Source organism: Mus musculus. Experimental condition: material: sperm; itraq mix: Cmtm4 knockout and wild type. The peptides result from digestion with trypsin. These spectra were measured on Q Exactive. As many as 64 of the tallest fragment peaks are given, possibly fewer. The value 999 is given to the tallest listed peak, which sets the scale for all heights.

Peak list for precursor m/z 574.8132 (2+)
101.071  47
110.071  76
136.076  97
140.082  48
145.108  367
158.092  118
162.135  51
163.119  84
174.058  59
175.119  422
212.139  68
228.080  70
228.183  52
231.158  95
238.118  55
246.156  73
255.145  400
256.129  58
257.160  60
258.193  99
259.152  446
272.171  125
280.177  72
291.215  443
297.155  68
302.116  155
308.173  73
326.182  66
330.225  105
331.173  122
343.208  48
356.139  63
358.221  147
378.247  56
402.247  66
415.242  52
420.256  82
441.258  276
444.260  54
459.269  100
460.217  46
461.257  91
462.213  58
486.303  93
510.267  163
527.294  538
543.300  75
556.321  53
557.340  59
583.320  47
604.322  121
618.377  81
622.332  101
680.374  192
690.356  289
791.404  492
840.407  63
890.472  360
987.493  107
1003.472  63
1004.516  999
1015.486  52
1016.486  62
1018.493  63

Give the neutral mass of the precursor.
1147.612 Da, calculated as (m/z − 1.00728) × 2.

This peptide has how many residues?
Peptide length = 9 residues.

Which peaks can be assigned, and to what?
136.076 Y immonium; 145.108 intact tag; 158.092 y1-NH3; 175.119 y1; 231.158 a1; 238.118 internal-PSA-H2O; 255.145 y2-NH3; 256.129 internal-PSA; 259.152 b1; 272.171 y2; 326.182 y3-NH3; 330.225 a2; 343.208 y3; 358.221 b2; 441.258 b3-H2O; 459.269 b3; 510.267 y5-NH3; 527.294 y5; 604.322 b4-H2O; 622.332 b4; 690.356 y6; 791.404 y7; 890.472 y8

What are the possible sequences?
[iTRAQ4plex]-NVTYPSAPR
Chance of being right: 99%
Other candidates: none

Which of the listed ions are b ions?
b1, b2, b3 and b4.

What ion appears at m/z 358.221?
The annotation at m/z 358.221 is b2, which stands for the first 2 residues (NV), charge 1+.

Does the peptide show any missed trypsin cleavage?
No site was missed.